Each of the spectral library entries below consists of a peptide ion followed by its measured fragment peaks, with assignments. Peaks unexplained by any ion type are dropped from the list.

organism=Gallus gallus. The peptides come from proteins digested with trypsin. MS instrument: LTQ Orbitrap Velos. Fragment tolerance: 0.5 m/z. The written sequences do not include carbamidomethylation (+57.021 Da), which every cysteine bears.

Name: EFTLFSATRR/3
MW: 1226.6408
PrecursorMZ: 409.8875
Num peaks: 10
252.11 2 y(4)^2
295.73 40 y(5)^2
317.96 8 y(8)^3
360.26 8 y(6)-18^2 or b(3)-18
369.28 100 y(6)^2
425.82 16 y(7)^2
473.33 12 b(4)-18
474.42 1 b(4)-18 isotope
476.45 18 y(8)^2
620.46 6 b(5)-18
Probability correct: 99%

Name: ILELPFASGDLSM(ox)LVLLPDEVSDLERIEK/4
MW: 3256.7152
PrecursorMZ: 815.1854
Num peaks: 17
356.35 14 b(3)
469.39 9 b(4)
715.53 67 y(12)^2
770.69 15 y(6)-17
772.17 72 y(13)^2
784.70 19 b(7)
787.69 14 y(6)
828.81 100 y(14)^2
858.62 17 b(16)^2
871.80 23 b(8)
878.32 73 y(15)^2
915.25 8 b(17)^2
934.95 30 y(16)^2
1043.75 11 b(10)
1051.68 22 y(18)^2
1156.92 14 b(11)
1390.96 11 b(13)
Probability correct: 99%